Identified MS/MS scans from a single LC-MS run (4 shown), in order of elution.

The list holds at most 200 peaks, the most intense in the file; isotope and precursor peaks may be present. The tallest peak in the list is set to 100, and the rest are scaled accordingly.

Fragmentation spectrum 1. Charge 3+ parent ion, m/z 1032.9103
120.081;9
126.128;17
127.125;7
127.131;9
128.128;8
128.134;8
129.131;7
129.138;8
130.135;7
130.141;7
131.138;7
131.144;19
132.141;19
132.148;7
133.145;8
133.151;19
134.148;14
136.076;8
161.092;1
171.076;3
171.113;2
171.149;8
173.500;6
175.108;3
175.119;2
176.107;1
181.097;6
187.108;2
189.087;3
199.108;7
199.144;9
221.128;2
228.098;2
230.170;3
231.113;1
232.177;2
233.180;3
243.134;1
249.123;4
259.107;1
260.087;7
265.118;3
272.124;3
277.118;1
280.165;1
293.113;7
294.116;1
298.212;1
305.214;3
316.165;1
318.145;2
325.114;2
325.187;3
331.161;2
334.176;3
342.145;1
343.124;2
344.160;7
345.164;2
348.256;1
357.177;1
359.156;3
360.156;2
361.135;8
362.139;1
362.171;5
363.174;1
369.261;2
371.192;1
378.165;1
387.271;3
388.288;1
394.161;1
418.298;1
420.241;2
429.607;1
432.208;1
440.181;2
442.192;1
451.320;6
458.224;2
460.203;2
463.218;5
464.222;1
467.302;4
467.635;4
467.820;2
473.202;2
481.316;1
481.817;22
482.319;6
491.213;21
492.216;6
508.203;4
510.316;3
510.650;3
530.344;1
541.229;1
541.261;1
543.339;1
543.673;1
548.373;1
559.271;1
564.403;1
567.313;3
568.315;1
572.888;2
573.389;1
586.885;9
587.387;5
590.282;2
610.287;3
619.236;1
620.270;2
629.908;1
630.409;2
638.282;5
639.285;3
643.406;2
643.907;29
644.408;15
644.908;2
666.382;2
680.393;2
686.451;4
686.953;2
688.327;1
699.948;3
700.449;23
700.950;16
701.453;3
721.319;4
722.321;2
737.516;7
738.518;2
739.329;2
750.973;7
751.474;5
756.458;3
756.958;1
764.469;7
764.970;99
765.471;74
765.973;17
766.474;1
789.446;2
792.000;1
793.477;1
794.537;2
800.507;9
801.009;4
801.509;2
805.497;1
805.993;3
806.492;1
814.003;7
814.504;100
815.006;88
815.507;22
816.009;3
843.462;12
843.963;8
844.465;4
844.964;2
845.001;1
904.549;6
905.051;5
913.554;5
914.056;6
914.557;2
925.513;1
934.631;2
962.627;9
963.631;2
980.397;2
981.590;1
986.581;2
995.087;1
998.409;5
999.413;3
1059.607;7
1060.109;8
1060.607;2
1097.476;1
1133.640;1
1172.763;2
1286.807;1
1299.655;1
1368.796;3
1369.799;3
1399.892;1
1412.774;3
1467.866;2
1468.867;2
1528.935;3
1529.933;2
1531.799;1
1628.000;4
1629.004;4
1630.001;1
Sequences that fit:
* [TMTpro]-K[TMTpro]GPAPLNLEVPTYEFTSGDVVVVG - 90%
Precursor mass error: +1.6 ppm | Bonds covered: 13 of 23 | Organism: Rattus norvegicus
Peak annotations: 120.081 [immonium F], 126.128 [reporter], 127.125 [reporter], 127.131 [reporter], 128.128 [reporter], 128.134 [reporter], 129.131 [reporter], 129.138 [reporter], 130.135 [reporter], 130.141 [reporter], 131.138 [reporter], 131.144 [reporter], 132.141 [reporter], 132.148 [reporter], 133.145 [reporter], 133.151 [reporter], 134.148 [reporter], 136.076 [immonium Y], 161.092 [internal-TS-CO], 171.076 [internal-TS-H2O], 171.113 [internal-PT-CO], 171.149 [internal-VV-CO], 175.108 [y2], 181.097 [internal-PT-H2O], 189.087 [internal-TS], 199.108 [internal-PT], 199.144 [internal-VV], 221.128 [internal-FT-CO], 231.113 [internal-FT-H2O], 243.134 [internal-LE], 249.123 [internal-FT], 259.107 [internal-EF-H2O], 260.087 [internal-SGD], 265.118 [internal-TY], 272.124 [internal-GDV], 277.118 [internal-EF], 293.113 [internal-YE], 294.116 [internal-YE 13C], 298.212 [internal-VVV], 305.214 [tag ion], 325.187 [internal-PLN], 344.160 [internal-PTY-H2O], 345.164 [internal-PTY-H2O 13C], 357.177 [internal-NLE], 359.156 [internal-SGDV], 360.156 [internal-EFT-H2O], 361.135 [internal-TSGD], 362.139 [internal-TSGD 13C], 362.171 [internal-PTY], 363.174 [internal-PTY 13C], 369.261 [b1²⁺], 371.192 [internal-GDVV], 378.165 [internal-EFT], 394.161 [internal-TYE], 440.181 [internal-YEF], 481.817 [b4²⁺], 482.319 [b4²⁺ 13C], 491.213 [internal-PTYE], 492.216 [internal-PTYE 13C], 530.344 [b5²⁺], 541.229 [internal-TYEF], 567.313 [internal-PLNLE], 568.315 [internal-PLNLE 13C], 586.885 [b6²⁺], 587.387 [b6²⁺ 13C], 638.282 [internal-PTYEF], 639.285 [internal-PTYEF 13C], 643.907 [b7²⁺], 644.408 [b7²⁺ 13C], 644.908 [b7²⁺ 13C2], 666.382 [internal-PLNLEV], 700.449 [b8²⁺], 700.950 [b8²⁺ 13C], 701.453 [b8²⁺ 13C2], 737.516 [b1], 738.518 [b1 13C], 739.329 [internal-PTYEFT], 756.458 [b9-NH3²⁺], 756.958 [b9-NH3²⁺ 13C], 764.970 [b9²⁺], 765.471 [b9²⁺ 13C], 765.973 [b9²⁺ 13C2], 766.474 [b9²⁺ 13C3], 794.537 [b2], 805.497 [b10-H2O²⁺], 805.993 [b10-NH3²⁺], 806.492 [b10-NH3²⁺ 13C], 814.504 [b10²⁺], 815.006 [b10²⁺ 13C], 815.507 [b10²⁺ 13C2], 816.009 [b10²⁺ 13C3], 904.549 [b12-H2O²⁺], 905.051 [b12-H2O²⁺ 13C], 913.554 [b12²⁺], 914.056 [b12²⁺ 13C], 914.557 [b12²⁺ 13C2], 934.631 [a4], 962.627 [b4], 963.631 [b4 13C], 986.581 [b13-NH3²⁺], 995.087 [b13²⁺], 1059.607 [b14²⁺], 1060.109 [b14²⁺ 13C], 1060.607 [b14²⁺ 13C2], 1172.763 [b6], 1286.807 [b7], 1399.892 [b8], 1528.935 [b9], 1529.933 [b9 13C], 1628.000 [b10], 1629.004 [b10 13C], 1630.001 [b10 13C2]

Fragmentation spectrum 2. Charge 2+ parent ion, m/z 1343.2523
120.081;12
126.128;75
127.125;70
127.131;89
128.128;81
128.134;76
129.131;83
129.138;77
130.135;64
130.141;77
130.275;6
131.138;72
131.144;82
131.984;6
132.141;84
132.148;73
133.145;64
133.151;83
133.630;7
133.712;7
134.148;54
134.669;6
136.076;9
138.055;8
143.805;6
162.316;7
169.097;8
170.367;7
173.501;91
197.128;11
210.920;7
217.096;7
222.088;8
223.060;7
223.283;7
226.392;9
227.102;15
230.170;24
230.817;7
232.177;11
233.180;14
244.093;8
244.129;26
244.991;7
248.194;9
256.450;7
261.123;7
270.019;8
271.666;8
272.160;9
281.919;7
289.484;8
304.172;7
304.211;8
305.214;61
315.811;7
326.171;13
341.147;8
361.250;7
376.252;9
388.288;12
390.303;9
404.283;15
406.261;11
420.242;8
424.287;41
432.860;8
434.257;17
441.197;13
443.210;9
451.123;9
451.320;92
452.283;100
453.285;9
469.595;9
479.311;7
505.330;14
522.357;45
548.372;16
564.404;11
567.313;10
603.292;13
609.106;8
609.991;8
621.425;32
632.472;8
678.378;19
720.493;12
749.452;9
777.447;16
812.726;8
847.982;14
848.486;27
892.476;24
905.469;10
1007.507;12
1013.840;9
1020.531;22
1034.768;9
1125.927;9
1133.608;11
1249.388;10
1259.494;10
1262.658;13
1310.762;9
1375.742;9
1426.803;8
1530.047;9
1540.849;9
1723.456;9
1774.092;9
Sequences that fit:
* [TMTpro]-FPEVDQLEIIESFNVVAK[TMTpro] - 99%
Precursor mass error: -0.8 ppm | Bonds covered: 12 of 17 | Organism: Rattus norvegicus
Peak annotations: 120.081 [immonium F], 126.128 [reporter], 127.125 [reporter], 127.131 [reporter], 128.128 [reporter], 128.134 [reporter], 129.131 [reporter], 129.138 [reporter], 130.135 [reporter], 130.141 [reporter], 131.138 [reporter], 131.144 [reporter], 132.141 [reporter], 132.148 [reporter], 133.145 [reporter], 133.151 [reporter], 134.148 [reporter], 305.214 [tag ion], 326.171 [internal-PEV], 424.287 [a1], 441.197 [internal-PEVD], 451.320 [y1], 452.283 [b1], 453.285 [b1 13C], 505.330 [y2-NH3], 522.357 [y2], 621.425 [y3], 678.378 [b3], 720.493 [y4], 749.452 [a4], 777.447 [b4], 892.476 [b5], 1020.531 [b6], 1133.608 [b7], 1262.658 [b8], 1310.762 [y9], 1375.742 [b9]

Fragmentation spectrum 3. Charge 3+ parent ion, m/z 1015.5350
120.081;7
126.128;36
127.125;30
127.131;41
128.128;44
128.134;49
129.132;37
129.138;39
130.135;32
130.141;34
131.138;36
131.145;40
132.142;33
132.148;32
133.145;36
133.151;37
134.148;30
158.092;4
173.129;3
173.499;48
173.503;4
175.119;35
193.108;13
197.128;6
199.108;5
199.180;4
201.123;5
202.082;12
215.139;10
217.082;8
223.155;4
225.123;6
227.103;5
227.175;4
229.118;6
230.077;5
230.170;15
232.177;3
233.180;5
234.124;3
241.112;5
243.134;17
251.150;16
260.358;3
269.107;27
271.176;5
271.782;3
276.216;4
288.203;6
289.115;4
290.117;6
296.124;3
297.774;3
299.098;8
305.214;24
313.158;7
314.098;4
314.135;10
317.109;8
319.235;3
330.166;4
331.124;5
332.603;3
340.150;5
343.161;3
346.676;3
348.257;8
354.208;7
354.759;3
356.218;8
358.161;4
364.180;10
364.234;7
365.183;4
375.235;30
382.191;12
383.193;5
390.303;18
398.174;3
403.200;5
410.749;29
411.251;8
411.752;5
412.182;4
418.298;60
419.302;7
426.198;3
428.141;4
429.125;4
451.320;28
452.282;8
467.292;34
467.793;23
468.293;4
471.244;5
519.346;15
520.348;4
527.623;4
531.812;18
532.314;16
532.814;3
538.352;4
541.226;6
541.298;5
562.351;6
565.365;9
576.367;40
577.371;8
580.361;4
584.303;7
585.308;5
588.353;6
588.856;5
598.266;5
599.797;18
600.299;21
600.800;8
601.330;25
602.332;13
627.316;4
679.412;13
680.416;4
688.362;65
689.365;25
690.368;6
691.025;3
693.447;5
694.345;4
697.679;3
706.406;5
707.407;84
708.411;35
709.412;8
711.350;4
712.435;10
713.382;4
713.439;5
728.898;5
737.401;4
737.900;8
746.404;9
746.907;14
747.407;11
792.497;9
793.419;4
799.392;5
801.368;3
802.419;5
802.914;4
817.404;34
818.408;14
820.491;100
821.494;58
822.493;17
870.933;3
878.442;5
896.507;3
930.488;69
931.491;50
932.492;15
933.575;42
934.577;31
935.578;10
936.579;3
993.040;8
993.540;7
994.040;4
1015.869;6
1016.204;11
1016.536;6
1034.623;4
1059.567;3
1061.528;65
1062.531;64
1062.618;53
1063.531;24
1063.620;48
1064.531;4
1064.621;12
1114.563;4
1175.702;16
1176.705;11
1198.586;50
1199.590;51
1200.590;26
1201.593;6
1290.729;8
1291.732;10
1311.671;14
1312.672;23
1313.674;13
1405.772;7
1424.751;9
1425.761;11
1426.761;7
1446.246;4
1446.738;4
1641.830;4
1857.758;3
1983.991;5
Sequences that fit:
* [TMTpro]-ITGMLLEIDNSELLHMLESPESLR - 99%
Precursor mass error: -2.1 ppm | Bonds covered: 20 of 23
Peak annotations: 126.128 [reporter], 127.125 [reporter], 127.131 [reporter], 128.128 [reporter], 128.134 [reporter], 129.132 [reporter], 129.138 [reporter], 130.135 [reporter], 130.141 [reporter], 131.138 [reporter], 131.145 [reporter], 132.142 [reporter], 132.148 [reporter], 133.145 [reporter], 133.151 [reporter], 134.148 [reporter], 158.092 [y1-NH3], 173.129 [internal-SL-CO], 175.119 [y1], 199.108 [internal-PE-CO], 199.180 [internal-LL-CO], 201.123 [internal-SL], 202.082 [internal-NS], 215.139 [internal-LE-CO], 217.082 [internal-SE], 223.155 [internal-LH-CO], 225.123 [internal-LE-H2O], 227.103 [internal-PE], 227.175 [internal-LL], 229.118 [internal-ID], 230.077 [internal-DN], 241.112 [internal-HM-CO], 243.134 [internal-LE], 251.150 [internal-LH], 269.107 [internal-HM], 271.176 [y2-NH3], 288.203 [y2], 290.117 [internal-TGM], 296.124 [internal-ESP-H2O], 299.098 [internal-DNS-H2O], 305.214 [tag ion], 314.135 [internal-ESP], 317.109 [internal-DNS], 330.166 [internal-SEL], 331.124 [internal-NSE], 340.150 [internal-EID-H2O], 343.161 [internal-IDN], 356.218 [internal-LLE], 358.161 [internal-EID], 364.234 [internal-LLH], 375.235 [y3], 382.191 [internal-LHM], 383.193 [internal-LHM 13C], 390.303 [a1], 403.200 [internal-TGML], 418.298 [b1], 419.302 [b1 13C], 471.244 [internal-LEID], 519.346 [b2], 520.348 [b2 13C], 576.367 [b3], 577.371 [b3 13C], 584.303 [y5-NH3], 585.308 [y5-NH3 13C], 599.797 [y10²⁺], 600.299 [y10²⁺ 13C], 600.800 [y10²⁺ 13C2], 601.330 [y5], 602.332 [y5 13C], 679.412 [a4], 680.416 [a4 13C], 688.362 [y6], 689.365 [y6 13C], 690.368 [y6 13C2], 707.407 [b4], 708.411 [b4 13C], 709.412 [b4 13C2], 792.497 [a5], 799.392 [y7-H2O], 817.404 [y7], 818.408 [y7 13C], 820.491 [b5], 821.494 [b5 13C], 822.493 [b5 13C2], 930.488 [y8], 931.491 [y8 13C], 932.492 [y8 13C2], 933.575 [b6], 934.577 [b6 13C], 935.578 [b6 13C2], 936.579 [b6 13C3], 1034.623 [a7], 1061.528 [y9], 1062.531 [y9 13C], 1062.618 [b7], 1063.531 [y9 13C2], 1063.620 [b7 13C], 1064.531 [y9 13C3], 1064.621 [b7 13C2], 1175.702 [b8], 1176.705 [b8 13C], 1198.586 [y10], 1199.590 [y10 13C], 1200.590 [y10 13C2], 1201.593 [y10 13C3], 1290.729 [b9], 1291.732 [b9 13C], 1311.671 [y11], 1424.751 [y12], 1425.761 [y12 13C], 1426.761 [y12 13C2]

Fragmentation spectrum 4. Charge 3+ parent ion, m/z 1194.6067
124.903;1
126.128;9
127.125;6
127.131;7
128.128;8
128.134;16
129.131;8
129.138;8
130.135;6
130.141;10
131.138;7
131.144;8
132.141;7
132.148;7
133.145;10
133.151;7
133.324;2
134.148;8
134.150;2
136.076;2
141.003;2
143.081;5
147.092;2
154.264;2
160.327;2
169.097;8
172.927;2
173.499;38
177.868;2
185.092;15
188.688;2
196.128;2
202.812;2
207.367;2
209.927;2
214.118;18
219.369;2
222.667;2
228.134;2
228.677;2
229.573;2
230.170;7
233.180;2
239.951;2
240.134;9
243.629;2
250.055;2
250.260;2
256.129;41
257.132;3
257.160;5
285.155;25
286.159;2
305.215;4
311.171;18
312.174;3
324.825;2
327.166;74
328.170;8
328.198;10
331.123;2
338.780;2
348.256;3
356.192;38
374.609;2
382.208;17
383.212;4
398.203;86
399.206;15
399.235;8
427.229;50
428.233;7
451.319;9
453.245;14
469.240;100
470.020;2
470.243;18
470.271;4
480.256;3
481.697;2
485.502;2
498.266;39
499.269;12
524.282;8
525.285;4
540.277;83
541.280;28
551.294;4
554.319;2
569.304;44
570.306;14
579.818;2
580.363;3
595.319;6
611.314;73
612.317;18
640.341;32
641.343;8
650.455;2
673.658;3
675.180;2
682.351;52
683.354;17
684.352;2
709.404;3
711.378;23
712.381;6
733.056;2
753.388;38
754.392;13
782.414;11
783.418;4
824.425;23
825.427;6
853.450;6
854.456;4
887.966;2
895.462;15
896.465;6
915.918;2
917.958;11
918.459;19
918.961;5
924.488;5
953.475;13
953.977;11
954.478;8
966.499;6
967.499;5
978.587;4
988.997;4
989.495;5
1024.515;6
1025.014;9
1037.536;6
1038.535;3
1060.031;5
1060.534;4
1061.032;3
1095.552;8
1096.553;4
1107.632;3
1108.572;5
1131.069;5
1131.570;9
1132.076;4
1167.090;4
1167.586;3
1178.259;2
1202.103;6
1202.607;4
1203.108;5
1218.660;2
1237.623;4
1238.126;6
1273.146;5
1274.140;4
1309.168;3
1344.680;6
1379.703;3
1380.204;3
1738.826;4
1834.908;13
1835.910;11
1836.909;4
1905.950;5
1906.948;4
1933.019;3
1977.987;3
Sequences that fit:
* [Acetyl]-AAAAAAAAAAAAAAAAAAAAAAAAPSGGGGGEEERLEEK[TMTpro] - 99%
Precursor mass error: -1.7 ppm | Bonds covered: 27 of 38 | Organism: Rattus norvegicus
Peak annotations: 126.128 [reporter], 127.125 [reporter], 127.131 [reporter], 128.128 [reporter], 128.134 [reporter], 129.131 [reporter], 129.138 [reporter], 130.135 [reporter], 130.141 [reporter], 131.138 [reporter], 131.144 [reporter], 132.141 [reporter], 132.148 [reporter], 133.145 [reporter], 133.151 [reporter], 134.148 [reporter], 134.150 [reporter], 143.081 [internal-AA], 169.097 [internal-AP], 185.092 [b2], 214.118 [internal-AAA], 228.134 [a3], 240.134 [internal-AAP], 256.129 [b3], 257.132 [b3 13C], 285.155 [internal-AAAA], 286.159 [internal-AAAA 13C], 305.215 [tag ion], 311.171 [internal-AAAP], 312.174 [internal-AAAP 13C], 327.166 [b4], 328.170 [b4 13C], 398.203 [b5], 399.206 [b5 13C], 399.235 [internal-ERL], 451.319 [y1], 469.240 [b6], 470.243 [b6 13C], 540.277 [b7], 541.280 [b7 13C], 554.319 [y6²⁺], 580.363 [y2], 611.314 [b8], 612.317 [b8 13C], 682.351 [b9], 683.354 [b9 13C], 684.352 [b9 13C2], 709.404 [y3], 753.388 [b10], 754.392 [b10 13C], 824.425 [b11], 825.427 [b11 13C], 895.462 [b12], 896.465 [b12 13C], 917.958 [y15²⁺], 918.459 [y15²⁺ 13C], 918.961 [y15²⁺ 13C2], 953.475 [y16²⁺], 953.977 [y16²⁺ 13C], 954.478 [y16²⁺ 13C2], 966.499 [b13], 967.499 [b13 13C], 978.587 [y5], 988.997 [y17²⁺], 989.495 [y17²⁺ 13C], 1024.515 [y18²⁺], 1025.014 [y18²⁺ 13C], 1037.536 [b14], 1038.535 [b14 13C], 1060.031 [y19²⁺], 1060.534 [y19²⁺ 13C], 1061.032 [y19²⁺ 13C2], 1095.552 [y20²⁺], 1107.632 [y6], 1108.572 [b15], 1131.069 [y21²⁺], 1131.570 [y21²⁺ 13C], 1132.076 [y21²⁺ 13C2], 1202.103 [y23²⁺], 1202.607 [y23²⁺ 13C], 1203.108 [y23²⁺ 13C2], 1218.660 [y7-H2O], 1237.623 [y24²⁺], 1238.126 [y24²⁺ 13C], 1273.146 [y25²⁺], 1379.703 [y28²⁺], 1380.204 [y28²⁺ 13C], 1834.908 [y15], 1835.910 [y15 13C], 1836.909 [y15 13C2], 1905.950 [y16], 1906.948 [y16 13C]

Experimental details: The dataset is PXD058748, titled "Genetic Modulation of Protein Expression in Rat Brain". Organism(s): Rattus norvegicus. Conditions of this sample: material: whole brain. Peptides were generated by digestion with trypsin. These are HCD spectra acquired on Orbitrap Fusion.